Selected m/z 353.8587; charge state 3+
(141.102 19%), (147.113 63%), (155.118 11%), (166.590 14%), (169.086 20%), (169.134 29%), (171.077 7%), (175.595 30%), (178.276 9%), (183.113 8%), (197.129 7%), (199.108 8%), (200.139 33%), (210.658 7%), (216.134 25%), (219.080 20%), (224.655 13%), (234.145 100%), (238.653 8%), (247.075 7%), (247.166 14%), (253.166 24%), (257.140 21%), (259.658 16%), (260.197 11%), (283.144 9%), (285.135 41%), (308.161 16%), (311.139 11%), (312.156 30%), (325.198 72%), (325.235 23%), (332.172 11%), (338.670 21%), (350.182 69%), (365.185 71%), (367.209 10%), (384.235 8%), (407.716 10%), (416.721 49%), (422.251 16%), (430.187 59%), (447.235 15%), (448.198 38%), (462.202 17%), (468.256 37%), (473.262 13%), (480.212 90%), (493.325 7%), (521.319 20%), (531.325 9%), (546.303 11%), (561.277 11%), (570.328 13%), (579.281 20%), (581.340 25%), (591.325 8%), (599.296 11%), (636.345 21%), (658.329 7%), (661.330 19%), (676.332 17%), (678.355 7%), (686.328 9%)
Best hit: NIRPVDMSK [50%]; alternatively NLRPVDMSK [50%]
Peak labels (first sequence): 147.11 -> y1, 200.14 -> a2, 216.13 -> y2-H2O, 234.15 -> y2, 312.16 -> PVD internal, 338.67 -> y6++, 365.19 -> y3, 367.21 -> b3-NH3, 384.24 -> b3, 407.72 -> y7-H2O++, 416.72 -> y7++, 462.20 -> y4-H2O, 468.26 -> RPVD internal, 473.26 -> y8++, 480.21 -> y4, 579.28 -> y5, 658.33 -> y6-H2O, 676.33 -> y6, 678.36 -> b6-NH3

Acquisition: Organisms in this study: Homo sapiens and Mus musculus. Recorded for this sample: genotype: JMJD5 catalytically dead mutant. The enzyme used for digestion was trypsin. Recorded with HCD fragmentation (instrument: Orbitrap Fusion Lumos).